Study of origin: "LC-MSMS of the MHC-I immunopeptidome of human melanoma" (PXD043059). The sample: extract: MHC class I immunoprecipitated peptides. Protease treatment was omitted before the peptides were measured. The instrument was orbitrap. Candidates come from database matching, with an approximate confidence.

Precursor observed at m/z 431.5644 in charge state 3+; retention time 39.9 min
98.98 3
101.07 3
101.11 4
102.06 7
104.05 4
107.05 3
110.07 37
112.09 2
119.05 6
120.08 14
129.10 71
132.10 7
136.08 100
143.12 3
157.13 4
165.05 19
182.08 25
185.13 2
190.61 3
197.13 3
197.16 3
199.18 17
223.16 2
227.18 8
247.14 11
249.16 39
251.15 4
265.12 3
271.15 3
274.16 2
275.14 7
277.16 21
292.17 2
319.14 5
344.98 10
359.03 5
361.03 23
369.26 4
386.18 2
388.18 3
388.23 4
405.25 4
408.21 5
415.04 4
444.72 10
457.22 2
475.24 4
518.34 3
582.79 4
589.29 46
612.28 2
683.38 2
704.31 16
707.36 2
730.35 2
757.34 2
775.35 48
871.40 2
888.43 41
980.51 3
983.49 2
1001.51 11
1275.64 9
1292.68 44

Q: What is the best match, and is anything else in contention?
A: KYLLADNRHY
Chance of being right: 0.99

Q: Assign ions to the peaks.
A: 101.11 a1 | 110.07 immonium H | 112.09 immonium R-NH3 | 136.08 immonium Y | 157.13 internal-LA-CO | 182.08 y1 | 185.13 internal-LA | 199.18 internal-LL-CO | 227.18 internal-LL | 249.16 internal-YL-CO | 271.15 internal-NR | 274.16 b2-H2O | 275.14 b2-NH3 | 277.16 internal-YL | 292.17 b2 | 319.14 y2 | 386.18 internal-DNR | 388.18 y6 2+ | 388.23 b3-NH3 | 405.25 b3 | 408.21 internal-NRH | 444.72 y7 2+ | 457.22 internal-ADNR | 475.24 y3 | 518.34 b4 | 582.79 y9 2+ | 589.29 y4 | 704.31 y5 | 757.34 y6-H2O | 775.35 y6 | 871.40 y7-NH3 | 888.43 y7 | 1001.51 y8 | 1292.68 precursor

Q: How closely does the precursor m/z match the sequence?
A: Compared with the calculated m/z (431.5630), the error amounts to +3.1 ppm.

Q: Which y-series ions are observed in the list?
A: y1, y2, y3, y4, y5, y6, y7, y8 and y9.

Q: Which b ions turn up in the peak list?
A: b2, b3 and b4.

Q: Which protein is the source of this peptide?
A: Dol-P-Glc:Glc(2)Man(9)GlcNAc(2)-PP-Dol alpha-1,2-glucosyltransferase (ALG10, Q5BKT4), residues 345 to 354 (not unique: other genes encoding it, 1).